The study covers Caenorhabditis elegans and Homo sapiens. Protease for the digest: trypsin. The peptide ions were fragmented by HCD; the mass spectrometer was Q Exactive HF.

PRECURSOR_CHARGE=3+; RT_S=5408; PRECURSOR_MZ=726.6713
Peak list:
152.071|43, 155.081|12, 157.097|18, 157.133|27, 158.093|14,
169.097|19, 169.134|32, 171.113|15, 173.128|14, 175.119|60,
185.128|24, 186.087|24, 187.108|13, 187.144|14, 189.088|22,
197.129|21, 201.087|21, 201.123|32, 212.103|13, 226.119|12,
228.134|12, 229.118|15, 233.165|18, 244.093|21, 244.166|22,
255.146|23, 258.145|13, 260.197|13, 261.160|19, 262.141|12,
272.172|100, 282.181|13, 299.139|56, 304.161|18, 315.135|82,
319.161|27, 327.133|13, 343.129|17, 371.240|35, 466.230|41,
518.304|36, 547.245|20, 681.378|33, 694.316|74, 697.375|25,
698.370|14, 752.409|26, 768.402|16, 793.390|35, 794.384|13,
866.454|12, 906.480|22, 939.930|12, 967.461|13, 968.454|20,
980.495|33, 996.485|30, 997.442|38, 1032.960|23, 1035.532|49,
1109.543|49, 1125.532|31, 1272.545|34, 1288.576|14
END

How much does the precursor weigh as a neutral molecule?
That works out to 2176.992 Da: (m/z − 1.00728) × 3.

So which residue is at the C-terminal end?
Residue: arginine (R).

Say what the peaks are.
y1+ 175.119; y2+ 304.161; y4+ 547.245; y5+ 694.316; y6+ 793.390; y7+ 906.480; y15++ 939.930; y16++ 997.442; y17++ 1032.960; b2+ 185.128; b11+ 1272.545; y1-NH3+ 158.093; a2+ 157.133

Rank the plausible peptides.
- LADADRDQEEELVFNEER (confidence 99%)